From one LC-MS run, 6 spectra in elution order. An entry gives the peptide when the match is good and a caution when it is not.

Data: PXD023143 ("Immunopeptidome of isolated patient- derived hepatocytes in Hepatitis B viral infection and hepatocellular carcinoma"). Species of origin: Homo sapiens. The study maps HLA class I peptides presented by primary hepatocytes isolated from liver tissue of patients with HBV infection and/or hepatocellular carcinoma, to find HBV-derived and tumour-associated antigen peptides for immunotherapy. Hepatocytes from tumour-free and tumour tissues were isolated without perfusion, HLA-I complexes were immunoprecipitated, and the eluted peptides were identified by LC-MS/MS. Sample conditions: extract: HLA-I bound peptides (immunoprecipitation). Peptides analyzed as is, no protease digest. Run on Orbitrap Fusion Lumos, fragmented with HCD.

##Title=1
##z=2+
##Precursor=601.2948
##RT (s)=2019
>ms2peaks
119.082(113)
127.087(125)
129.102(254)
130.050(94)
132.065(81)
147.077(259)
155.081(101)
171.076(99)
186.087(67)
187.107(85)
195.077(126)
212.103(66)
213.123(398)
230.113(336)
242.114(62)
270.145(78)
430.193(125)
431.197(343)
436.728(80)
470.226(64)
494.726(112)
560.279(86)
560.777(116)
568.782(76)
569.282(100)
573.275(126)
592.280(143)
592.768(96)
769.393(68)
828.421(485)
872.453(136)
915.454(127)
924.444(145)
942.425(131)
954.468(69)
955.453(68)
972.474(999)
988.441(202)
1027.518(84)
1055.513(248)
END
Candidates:
  TQGSPERDALQ (98%)
Modified residues: none | Precursor error: +1.3 ppm | Protein match: Delta-1-pyrroline-5-carboxylate dehydrogenase, mitochondrial (ALDH4A1, P30038)
Marked peaks:
- 147.08: y1
- 828.42: y7
- 915.45: y8
- 972.47: y9
- 230.11: b2
- 942.43: b9
- 1055.51: b10
- 130.05: y1-NH3
- 954.47: y9-H2O
- 955.45: y9-NH3
- 212.10: b2-H2O
- 1027.52: a10
- 186.09: internal QG
- 242.11: internal GSP

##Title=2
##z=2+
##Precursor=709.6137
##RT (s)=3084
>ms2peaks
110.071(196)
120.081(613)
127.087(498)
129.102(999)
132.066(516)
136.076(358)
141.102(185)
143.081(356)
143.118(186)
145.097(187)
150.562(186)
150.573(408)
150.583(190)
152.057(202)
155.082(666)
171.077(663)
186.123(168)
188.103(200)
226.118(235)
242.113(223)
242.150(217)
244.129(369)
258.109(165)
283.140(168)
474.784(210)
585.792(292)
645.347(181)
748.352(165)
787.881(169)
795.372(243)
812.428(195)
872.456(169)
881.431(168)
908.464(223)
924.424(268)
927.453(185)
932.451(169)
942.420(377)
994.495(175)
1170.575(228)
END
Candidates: none found

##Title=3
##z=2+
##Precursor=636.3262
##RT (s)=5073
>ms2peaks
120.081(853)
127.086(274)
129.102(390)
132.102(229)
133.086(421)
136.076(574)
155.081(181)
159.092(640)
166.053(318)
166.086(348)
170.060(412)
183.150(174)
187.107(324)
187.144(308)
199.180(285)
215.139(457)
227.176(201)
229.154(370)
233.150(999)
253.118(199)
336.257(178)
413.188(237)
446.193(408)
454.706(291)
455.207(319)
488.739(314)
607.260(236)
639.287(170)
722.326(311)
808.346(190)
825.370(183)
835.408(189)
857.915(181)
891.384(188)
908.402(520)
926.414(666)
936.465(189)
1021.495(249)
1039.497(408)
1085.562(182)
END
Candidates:
  WPEGHFATITL (98%)
Modified residues: none | Precursor error: +2.5 ppm | Protein match: Activator of 90 kDa heat shock protein ATPase homolog 1 (AHSA1, O95433)
Marked peaks:
- 132.10: y1
- 233.15: y2
- 1085.56: y10
- 607.26: b5
- 825.37: b7
- 926.41: b8
- 1039.50: b9
- 215.14: y2-H2O
- 908.40: b8-H2O
- 454.71: b8-H2O^2
- 1021.50: b9-H2O
- 639.29: internal PEGHFA
- 120.08: F immonium
- 159.09: W immonium
- 455.21: b8-H2O^2 13C

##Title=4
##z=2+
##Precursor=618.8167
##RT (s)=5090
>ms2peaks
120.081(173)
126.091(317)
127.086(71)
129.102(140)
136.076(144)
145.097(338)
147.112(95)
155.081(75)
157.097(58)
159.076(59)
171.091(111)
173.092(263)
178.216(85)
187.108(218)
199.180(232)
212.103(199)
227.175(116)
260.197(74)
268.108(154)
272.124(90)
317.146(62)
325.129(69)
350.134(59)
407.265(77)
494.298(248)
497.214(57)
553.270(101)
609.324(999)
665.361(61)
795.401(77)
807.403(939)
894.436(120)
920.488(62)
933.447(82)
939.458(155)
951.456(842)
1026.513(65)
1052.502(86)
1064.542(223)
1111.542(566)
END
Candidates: not identified

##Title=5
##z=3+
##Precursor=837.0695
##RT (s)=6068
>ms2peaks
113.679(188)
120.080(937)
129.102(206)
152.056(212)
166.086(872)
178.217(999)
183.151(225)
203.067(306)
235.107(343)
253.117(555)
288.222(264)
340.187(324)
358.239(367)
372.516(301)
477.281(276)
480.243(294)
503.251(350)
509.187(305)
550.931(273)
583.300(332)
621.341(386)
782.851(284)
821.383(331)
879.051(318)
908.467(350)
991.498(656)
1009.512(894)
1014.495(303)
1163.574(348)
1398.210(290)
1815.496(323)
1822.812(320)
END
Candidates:
  AVQFHPEVTPGPIDTEYLFDSF (90%)
Modified residues: none | Precursor error: +0.7 ppm | Protein match: Carbamoyl-phosphate synthase [ammonia], mitochondrial (CPS1, P31327)
Marked peaks:
- 166.09: y1
- 253.12: y2
- 583.30: b5
- 908.47: b8
- 1009.51: b9
- 1163.57: b11
- 235.11: y2-H2O
- 991.50: b9-H2O
- 203.07: internal DS
- 480.24: internal PGPID
- 509.19: internal DTEY
- 120.08: F immonium

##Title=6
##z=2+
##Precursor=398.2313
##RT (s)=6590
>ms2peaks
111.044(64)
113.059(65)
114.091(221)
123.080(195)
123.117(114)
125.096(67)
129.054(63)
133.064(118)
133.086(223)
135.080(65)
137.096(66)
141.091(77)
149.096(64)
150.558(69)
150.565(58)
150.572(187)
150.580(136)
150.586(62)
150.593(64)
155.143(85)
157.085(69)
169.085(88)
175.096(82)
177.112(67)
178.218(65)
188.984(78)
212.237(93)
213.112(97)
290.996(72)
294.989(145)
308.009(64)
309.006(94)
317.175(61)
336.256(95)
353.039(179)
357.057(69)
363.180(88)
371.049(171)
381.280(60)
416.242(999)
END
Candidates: no reliable match